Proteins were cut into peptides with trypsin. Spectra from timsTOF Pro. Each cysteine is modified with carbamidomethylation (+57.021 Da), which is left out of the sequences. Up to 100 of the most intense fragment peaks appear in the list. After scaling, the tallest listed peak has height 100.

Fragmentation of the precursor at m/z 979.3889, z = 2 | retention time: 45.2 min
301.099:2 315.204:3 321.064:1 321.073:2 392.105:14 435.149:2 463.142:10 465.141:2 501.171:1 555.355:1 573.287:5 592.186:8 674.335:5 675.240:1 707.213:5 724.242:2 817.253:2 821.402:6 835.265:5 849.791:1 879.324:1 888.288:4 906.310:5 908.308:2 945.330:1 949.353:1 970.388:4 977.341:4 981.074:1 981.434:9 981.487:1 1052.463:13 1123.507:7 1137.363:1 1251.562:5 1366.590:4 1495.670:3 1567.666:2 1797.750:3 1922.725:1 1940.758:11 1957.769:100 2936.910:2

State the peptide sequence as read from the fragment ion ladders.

A precursor at m/z 979.3889 with charge 2+ means a neutral mass of 1956.763 Da.

y ions: C-terminus first, starting mass water plus a proton (19.018):
y ion 315.204: +296.186 = a gap (residues unknown)
y ion 573.287: +258.083 = tentatively E + E
y ion 674.335: +101.048 = T
y ion 821.402: +147.067 = F
y ion 981.434: +160.032 = C(+57.02)
y ion 1052.463: +71.029 = A
y ion 1123.507: +71.044 = A
y ion 1251.562: +128.055 = Q
y ion 1366.590: +115.028 = D
y ion 1797.750: +431.160 = a gap (residues unknown)
From the last y ion to the intact peptide (MH+): 160.02 = C(+57.02)

The b series is read from the N-terminus and starts from a proton (1.007):
b2 321.073: +320.066 = tentatively C(+57.02) + C(+57.02)
b3 392.105: +71.032 = A
b4 463.142: +71.037 = A
b5 592.186: +129.044 = E
b6 707.213: +115.027 = D
b7 835.265: +128.052 = Q
b8 906.310: +71.045 = A
b9 977.341: +71.031 = A
b10 1137.363: +160.022 = C(+57.02)

Between the cleavages of b 321.073 and y 1797.750, by the precursor mass: 160.05 = C(+57.02)

What the steps support is CCAAEDQAACFT[gap 258.083][gap 296.186]; they leave the rest open.

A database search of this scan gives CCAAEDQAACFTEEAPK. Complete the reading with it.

The gap of 258.083 is EE, calculated 258.085.
The gap of 296.186 is APK, calculated 296.185.
The peptide's calculated mass is 1956.765 Da.

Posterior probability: 99%
Peak assignments: y_3 = 315.204, b_2 = 321.073, b_3 = 392.105, a_4 = 435.149, b_4 = 463.142, y_5 = 573.287, b_5 = 592.186, y_6 = 674.335, b_6 = 707.213, b_7-H2O = 817.253, y_7 = 821.402, b_7 = 835.265, b_8-H2O = 888.288, b_8 = 906.310, a_9 = 949.353, prec-H2O^2+ = 970.388, b_9 = 977.341, y_8 = 981.434, y_9 = 1052.463, y_10 = 1123.507, b_10 = 1137.363, y_11 = 1251.562, y_12 = 1366.590, y_16 = 1797.750, prec = 1957.769